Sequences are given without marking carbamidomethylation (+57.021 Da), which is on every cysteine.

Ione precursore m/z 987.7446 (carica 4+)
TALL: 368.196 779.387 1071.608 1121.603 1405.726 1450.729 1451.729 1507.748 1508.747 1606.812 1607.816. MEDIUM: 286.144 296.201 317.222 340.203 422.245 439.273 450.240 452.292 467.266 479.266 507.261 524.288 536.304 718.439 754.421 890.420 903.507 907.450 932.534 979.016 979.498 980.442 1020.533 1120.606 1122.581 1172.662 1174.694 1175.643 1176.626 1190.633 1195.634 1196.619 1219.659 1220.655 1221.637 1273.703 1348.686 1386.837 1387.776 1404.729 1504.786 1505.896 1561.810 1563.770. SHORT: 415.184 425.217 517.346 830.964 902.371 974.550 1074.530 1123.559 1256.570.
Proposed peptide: DAVEEGDWTATVVDQQDCTLSLQLTTPANAPIGLYR 60%
Neutral mass: 3946.949 Da
Annotated peaks: 286.14 is b3 | 415.18 is b4 | 479.27 is y9-NH3++ | 536.30 is y10++ | 718.44 is y6 | 902.37 is b8 | 903.51 is y8 | 974.55 is y9 | 1071.61 is y10 | 1172.66 is y11 | 1221.64 is y22-H2O++ | 1256.57 is b12-H2O | 1273.70 is y12 | 1607.82 is y29-H2O++

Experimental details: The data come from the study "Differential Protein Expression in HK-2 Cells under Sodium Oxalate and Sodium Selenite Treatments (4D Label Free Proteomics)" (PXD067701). Species of origin: Homo sapiens. Experimental condition: strain: HK-2; material: cells. Proteins were subjected to digestion with trypsin. Tandem mass spectra were obtained on Q Exactive by means of HCD fragmentation.